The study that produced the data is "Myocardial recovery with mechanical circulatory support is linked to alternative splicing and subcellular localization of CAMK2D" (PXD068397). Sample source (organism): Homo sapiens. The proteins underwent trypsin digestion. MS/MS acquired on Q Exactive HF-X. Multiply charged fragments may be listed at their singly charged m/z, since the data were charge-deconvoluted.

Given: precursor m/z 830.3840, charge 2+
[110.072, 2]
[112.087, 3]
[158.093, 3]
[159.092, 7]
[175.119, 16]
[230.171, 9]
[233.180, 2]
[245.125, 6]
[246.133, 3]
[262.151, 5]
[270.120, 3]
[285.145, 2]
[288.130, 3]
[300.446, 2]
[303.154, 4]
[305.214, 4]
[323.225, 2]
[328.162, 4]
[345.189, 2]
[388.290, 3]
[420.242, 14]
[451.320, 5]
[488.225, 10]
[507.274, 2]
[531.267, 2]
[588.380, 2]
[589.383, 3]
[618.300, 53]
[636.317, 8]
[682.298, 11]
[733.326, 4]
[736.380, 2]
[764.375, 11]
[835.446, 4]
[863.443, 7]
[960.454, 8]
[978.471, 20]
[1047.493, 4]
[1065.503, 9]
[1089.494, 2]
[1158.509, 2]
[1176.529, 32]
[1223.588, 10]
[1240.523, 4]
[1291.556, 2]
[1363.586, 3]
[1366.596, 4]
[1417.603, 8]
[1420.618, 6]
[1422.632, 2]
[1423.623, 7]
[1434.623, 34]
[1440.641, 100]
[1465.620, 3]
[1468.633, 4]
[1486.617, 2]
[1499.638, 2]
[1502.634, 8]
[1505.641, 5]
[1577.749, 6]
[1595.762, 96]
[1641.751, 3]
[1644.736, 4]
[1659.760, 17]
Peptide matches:
1) (tmtpro)-DSEQVDSWM(ox)SR - confident
Modified residues: a TMTpro tag on the N-terminus and oxidation on M9
Elemental formula: C62[13C]7H107N17[15N]2O26S
Theoretical neutral mass: 1658.7531 Da
Precursor mass error: +0.2 ppm
Backbone bonds with an ion: 9 of 10
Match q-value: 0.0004
Protein match: Spectrin alpha chain, erythrocytic 1 (SPTA1, P02549)
Residues: 484-494
Organism: Homo sapiens
Measured neutral mass: 1658.753 Da
Stretches of unproven order: W8-M9
Peak assignments: 618.300 b3-H2O+; 1176.529 y10-CH4SO+; 978.471 b6+; 1659.760 prec+; 175.119 y1+; 420.242 b1+; 682.298 y5+; 764.375 b4+; 1065.503 b7+; 960.454 b6-H2O+; 636.317 b3+; 159.092 Imm-W; 863.443 b5+; 245.125 y2-NH3+; 262.151 y2+; 305.214 tag ion; 1240.523 y10+; 733.326 y6-CH4SO+; 835.446 a5+; 1468.633 b10-NH3+; 1047.493 b7-H2O+; 158.093 y1-NH3+; 112.087 Imm-R-NH3; 507.274 b2+; 531.267 y4-CH4SO+; 345.189 y3-CH4SO+; 1089.494 y9-CH4SO+; 736.380 a4+